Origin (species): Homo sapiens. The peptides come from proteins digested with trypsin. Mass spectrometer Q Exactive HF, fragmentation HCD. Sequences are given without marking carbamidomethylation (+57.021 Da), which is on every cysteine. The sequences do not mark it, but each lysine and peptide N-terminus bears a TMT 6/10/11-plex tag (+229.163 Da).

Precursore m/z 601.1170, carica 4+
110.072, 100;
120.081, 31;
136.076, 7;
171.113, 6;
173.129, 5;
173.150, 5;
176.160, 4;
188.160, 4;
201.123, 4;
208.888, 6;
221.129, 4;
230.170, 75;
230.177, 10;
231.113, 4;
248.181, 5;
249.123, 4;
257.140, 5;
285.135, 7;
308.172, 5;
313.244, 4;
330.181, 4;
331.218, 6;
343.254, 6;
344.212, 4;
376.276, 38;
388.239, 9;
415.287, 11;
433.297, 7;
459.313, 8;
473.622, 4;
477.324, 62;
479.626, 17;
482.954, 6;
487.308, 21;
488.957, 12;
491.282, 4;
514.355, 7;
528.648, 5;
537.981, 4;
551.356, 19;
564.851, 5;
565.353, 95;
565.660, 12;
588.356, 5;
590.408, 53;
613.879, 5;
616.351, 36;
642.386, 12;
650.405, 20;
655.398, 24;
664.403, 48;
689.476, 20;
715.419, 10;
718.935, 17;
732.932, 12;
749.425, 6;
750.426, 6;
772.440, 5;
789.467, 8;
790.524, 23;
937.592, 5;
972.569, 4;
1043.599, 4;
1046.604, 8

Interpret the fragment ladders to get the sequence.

A precursor at m/z 601.1170 with charge 4+ means a neutral mass of 2400.439 Da.

The y series is read from the C-terminus and starts from water plus a proton (19.018):
y1 376.276: +357.258 = K(+229.16)
y2 477.324: +101.048 = T
y3 590.408: +113.084 = L/I
y4 689.476: +99.068 = V
y5 790.524: +101.048 = T
y6 937.592: +147.068 = F
The gap from the last y ion to the whole peptide (MH+) is 1463.85, which corresponds to residues left unassigned

b ions read from the N-terminal end; the starting point is a proton (1.007):
b1 331.218: +330.211 = T with the terminal +229.16
b2 388.239: +57.021 = G
b3 487.308: +99.069 = V
b4 616.351: +129.043 = E
b5 715.419: +99.068 = V
b6 772.440: +57.021 = G

From b 772.440, y 937.592 and the neutral mass: 692.42 = residues left unassigned

Putting the steps together: TGVEVG[692.42 Da]FTVLTK. This is not a full sequence. I and L are not distinguished.

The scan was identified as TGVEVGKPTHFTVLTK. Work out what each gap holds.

The gap of 692.42 is K[TMT6plex]PTH, calculated 692.417.
Calculated mass 2400.435 Da; observed 2400.439 Da.

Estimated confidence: 99%
Identified fragments:
m/z 110.072: imm(H)
m/z 120.081: imm(F)
m/z 173.129: int. TV-28
m/z 201.123: int. TV
m/z 221.129: int. FT-28
m/z 230.170: cleaved tag
m/z 231.113: int. FT-18
m/z 249.123: int. FT
m/z 257.140: int. HF-28
m/z 285.135: int. HF
m/z 331.218: b1
m/z 376.276: y1
m/z 388.239: b2
m/z 415.287: int. GK
m/z 459.313: a3
m/z 477.324: y2
m/z 487.308: b3
m/z 488.957: b10^3+
m/z 514.355: int. VGK
m/z 537.981: b11^3+
m/z 565.353: b7^2+
m/z 588.356: y8^2+
m/z 590.408: y3
m/z 613.879: b8^2+
m/z 616.351: b4
m/z 642.386: b14^3+
m/z 655.398: b9-18^2+
m/z 664.403: b9^2+
m/z 689.476: y4
m/z 715.419: b5
m/z 732.932: b10^2+
m/z 772.440: b6
m/z 790.524: y5
m/z 937.592: y6